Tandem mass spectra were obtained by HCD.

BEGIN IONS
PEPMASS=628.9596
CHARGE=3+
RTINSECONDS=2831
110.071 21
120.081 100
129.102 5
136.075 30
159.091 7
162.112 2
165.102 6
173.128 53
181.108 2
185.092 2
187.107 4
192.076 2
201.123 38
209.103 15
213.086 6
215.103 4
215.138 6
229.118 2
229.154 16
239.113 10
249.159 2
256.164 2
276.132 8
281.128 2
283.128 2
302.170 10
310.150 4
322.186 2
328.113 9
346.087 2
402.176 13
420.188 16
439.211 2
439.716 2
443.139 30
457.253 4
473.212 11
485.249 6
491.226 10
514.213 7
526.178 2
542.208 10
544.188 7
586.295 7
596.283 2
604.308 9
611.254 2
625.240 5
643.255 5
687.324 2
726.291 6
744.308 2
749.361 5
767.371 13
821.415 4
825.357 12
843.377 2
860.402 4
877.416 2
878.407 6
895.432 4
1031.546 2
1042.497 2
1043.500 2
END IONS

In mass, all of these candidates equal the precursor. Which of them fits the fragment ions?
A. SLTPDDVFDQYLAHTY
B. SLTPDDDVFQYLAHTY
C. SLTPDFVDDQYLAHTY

B, i.e. SLTPDDDVFQYLAHTY.

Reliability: 0.99
Ion assignments:
  283.128 y2+
  420.188 y3+
  491.226 y4+
  604.308 y5+
  767.371 y6+
  895.432 y7+
  1042.497 y8+
  201.123 b2+
  302.170 b3+
  744.308 b7+
  843.377 b8+
  402.176 y3-H2O+
  473.212 y4-H2O+
  586.295 y5-H2O+
  749.361 y6-H2O+
  877.416 y7-H2O+
  878.407 y7-NH3+
  439.211 y7-H2O++
  726.291 b7-H2O+
  825.357 b8-H2O+
  173.128 a2+
  181.108 internal AH-CO
  185.092 internal PD-CO
  187.107 internal DV-CO
  209.103 internal AH
  213.086 internal PD
  215.103 internal DV
  215.138 internal LT
  239.113 internal HT
  276.132 internal FQ
  310.150 internal AHT
  322.186 internal LAH
  328.113 internal PDD
  346.087 internal DDD
  443.139 internal PDDD
  485.249 internal YLAH
  542.208 internal PDDDV
  110.071 Imm-H
  120.081 Imm-F
  136.075 Imm-Y
  439.716 y7-H2O++ iso1
  1043.500 y8+ iso1